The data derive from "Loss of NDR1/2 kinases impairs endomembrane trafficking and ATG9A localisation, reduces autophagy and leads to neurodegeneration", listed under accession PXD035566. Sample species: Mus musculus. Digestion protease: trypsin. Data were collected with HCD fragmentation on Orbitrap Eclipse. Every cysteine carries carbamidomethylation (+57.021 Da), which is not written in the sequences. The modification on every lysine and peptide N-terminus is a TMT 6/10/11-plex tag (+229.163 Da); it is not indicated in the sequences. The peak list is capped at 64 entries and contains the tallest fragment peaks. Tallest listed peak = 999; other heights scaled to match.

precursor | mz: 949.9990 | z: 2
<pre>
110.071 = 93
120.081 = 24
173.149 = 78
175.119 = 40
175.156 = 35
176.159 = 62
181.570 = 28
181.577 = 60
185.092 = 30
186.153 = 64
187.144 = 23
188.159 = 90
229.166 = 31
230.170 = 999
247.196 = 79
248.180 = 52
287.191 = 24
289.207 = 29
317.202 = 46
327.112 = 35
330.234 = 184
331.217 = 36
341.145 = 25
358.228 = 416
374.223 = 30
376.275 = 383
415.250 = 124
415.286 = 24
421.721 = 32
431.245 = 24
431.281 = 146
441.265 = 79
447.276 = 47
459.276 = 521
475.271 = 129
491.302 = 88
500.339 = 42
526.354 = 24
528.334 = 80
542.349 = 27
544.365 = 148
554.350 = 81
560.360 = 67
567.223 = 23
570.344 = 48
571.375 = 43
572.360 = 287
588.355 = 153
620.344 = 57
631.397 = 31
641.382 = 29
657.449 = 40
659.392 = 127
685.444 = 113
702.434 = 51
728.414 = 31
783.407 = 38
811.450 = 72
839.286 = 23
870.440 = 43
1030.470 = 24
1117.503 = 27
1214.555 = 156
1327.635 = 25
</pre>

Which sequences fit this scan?
QTILPSCSYEDK (confident)

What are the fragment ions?
ion	m/z
int. PS	185.092
whole tag	230.170
a1	330.234
b1	358.228
y1	376.275
a2	431.281
b2-18	441.265
b2	459.276
y2	491.302
a3	544.365
b3-18	554.350
b3	572.360
y3	620.344
a4	657.449
b4	685.444
y4	783.407
y5	870.440
y6	1030.470
y7	1117.503
y8	1214.555
y9	1327.635

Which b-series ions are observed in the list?
b1, b2, b3 and b4.

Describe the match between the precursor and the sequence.
theoretical_mz=950.0003; error=-1.4 ppm.

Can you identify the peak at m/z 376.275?
The peak at m/z 376.275 belongs to y1, i.e. the last residue (K), charge 1+.